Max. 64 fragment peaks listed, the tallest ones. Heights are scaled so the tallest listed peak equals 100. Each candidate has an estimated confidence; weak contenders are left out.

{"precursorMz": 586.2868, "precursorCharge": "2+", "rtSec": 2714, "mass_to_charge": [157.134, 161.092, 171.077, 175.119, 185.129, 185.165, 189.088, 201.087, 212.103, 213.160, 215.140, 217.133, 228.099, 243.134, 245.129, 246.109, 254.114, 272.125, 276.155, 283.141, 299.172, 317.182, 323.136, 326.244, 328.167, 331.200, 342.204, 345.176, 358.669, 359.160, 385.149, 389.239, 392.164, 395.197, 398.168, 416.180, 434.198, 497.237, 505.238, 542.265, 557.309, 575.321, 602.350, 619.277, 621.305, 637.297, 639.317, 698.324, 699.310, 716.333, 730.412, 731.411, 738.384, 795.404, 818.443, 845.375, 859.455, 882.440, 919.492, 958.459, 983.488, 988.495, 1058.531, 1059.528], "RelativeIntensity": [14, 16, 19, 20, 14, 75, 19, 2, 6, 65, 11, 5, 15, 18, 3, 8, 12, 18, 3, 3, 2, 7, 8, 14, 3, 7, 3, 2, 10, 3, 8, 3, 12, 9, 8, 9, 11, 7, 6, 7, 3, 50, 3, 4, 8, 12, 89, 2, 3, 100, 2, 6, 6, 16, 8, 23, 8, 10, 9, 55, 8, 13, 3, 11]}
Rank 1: STTSGVPFM(+15.99)TK [secure]
Chemical formula: C50H82N12O18S; Monoisotopic mass: 1170.5591 Da; Precursor error: -0.0 ppm; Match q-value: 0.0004
Peak labels: 639.317: y5; 575.321: y5-64; 171.077: b2-18; 189.088: b2; 272.125: b3-18; 161.092: a2; 795.404: y7; 228.099: int(TSG-18); 392.164: int(PFM(+15.99)); 882.440: y8; 395.197: y3; 919.492: y9-64; 416.180: b5-18; 983.488: y9; 621.305: y5-18; 246.109: int(TSG); 818.443: y8-64; 331.200: y3-64; 542.265: y4; 731.411: y7-64; 738.384: y6; 359.160: b4-18; 345.176: int(TSGV)
Likely also present: LAEEQNVLEK (2+, m/z 586.81): 185.129: b2; 276.155: y2; 389.239: y3; 602.350: y5; 730.412: y6; 859.455: y7; 988.495: y8; 1059.528: y9

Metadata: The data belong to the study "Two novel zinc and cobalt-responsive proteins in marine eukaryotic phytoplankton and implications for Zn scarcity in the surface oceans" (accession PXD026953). The sample: organism: Thalassiosira pseudonana; strain: CCMP1335; material: whole cells; treatment: cobalt added (no zinc); time: log phase; medium: EDTA-buffered trace metal seawater medium. Digestion of the proteins employed trypsin. The data come from Q Exactive.